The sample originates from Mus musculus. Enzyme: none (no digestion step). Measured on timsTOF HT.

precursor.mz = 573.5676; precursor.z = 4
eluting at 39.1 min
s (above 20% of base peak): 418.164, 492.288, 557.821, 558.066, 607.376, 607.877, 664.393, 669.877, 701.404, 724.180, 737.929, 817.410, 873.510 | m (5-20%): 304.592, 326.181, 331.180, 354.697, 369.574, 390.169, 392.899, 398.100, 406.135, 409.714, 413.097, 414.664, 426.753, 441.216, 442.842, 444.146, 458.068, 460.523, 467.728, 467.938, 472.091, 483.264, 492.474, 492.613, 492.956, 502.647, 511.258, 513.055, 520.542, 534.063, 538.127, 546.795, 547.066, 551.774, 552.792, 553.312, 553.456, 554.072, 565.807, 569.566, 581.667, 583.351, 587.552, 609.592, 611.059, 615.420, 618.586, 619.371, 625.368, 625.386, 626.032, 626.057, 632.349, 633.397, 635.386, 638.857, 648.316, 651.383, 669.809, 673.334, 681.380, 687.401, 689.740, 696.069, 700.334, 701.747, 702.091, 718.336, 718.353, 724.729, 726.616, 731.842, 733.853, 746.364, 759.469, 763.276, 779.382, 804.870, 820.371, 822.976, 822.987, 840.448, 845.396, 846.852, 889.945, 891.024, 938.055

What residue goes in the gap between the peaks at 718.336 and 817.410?
Observed difference: 99.074. Matching residue: valine (V). Residue mass: 99.068.

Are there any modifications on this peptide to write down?
Yes, this peptide has acetylation on the N-terminus and oxidation on M1.

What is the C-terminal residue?
Threonine, i.e. T.

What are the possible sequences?
[Acetyl]-M[Oxidation]DLKTAVFNAARDGKLRLLT
Match confidence: 99%

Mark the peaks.
mz,ion
390.169,a3
418.164,b3
492.288,y13(3+)
607.376,y11(2+)
615.420,y5
625.368,y17(3+)
664.393,y12(2+)
700.334,b6-18
701.404,y19(3+)
718.336,b6
724.729,b19(3+)
737.929,y13(2+)
746.364,b13(2+)
817.410,b7
822.976,y15(2+)
873.510,y16(2+)

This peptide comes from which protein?
Protein fem-1 homolog C (Fem1c, Q8CEF1), residues 1 to 20.

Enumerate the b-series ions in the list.
b3, b6, b7, b13 and b19.

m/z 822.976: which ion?
The ion observed at m/z 822.976 is y15(2+). It represents the last 15 residues (AVFNAARDGKLRLLT), charge 2+.

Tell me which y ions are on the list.
y5, y11, y12, y13, y15, y16, y17 and y19.